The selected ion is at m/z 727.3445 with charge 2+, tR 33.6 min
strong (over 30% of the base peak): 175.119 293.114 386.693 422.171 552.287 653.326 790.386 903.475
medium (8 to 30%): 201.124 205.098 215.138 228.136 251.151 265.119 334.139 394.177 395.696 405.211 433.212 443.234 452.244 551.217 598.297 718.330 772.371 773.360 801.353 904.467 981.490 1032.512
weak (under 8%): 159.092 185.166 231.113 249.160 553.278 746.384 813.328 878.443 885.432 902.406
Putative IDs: {"[-17.0265]-QFYELHTFTER": "very strong, 99%"}
Chemical formula: C68H92N16O20 | Calculated monoisotopic mass: 1452.6674 Da | Explained intensity: 77% | Backbone bonds with an ion: 8 of 10 | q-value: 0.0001
Assigned peaks: 790.386 [y6], 653.326 [y5], 293.114 [int YE], 903.475 [y7], 422.171 [b3], 175.119 [y1], 386.693 [y6-H2O++], 395.696 [y6++], 718.330 [prec-H2O++], 551.217 [b4], 1032.512 [y8], 773.360 [y6-NH3], 405.211 [y3], 443.234 [y7-H2O++], 772.371 [y6-H2O], 394.177 [a3], 598.297 [y9++], 801.353 [b6], 452.244 [y7++], 265.119 [int YE-CO], 251.151 [int LH], 902.406 [b7], 231.113 [a2]

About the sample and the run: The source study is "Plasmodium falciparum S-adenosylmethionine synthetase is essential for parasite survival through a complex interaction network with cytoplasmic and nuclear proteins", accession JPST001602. Sample details: organism: Plasmodium falciparum; strain: NF54; extract: streptavidin pull-down of biotinylated proteins; method: nanoLC-MS/MS Orbitrap Exploris 480 DDA positive mode. The proteins were cleaved with trypsin. Which fragmentation method? HCD.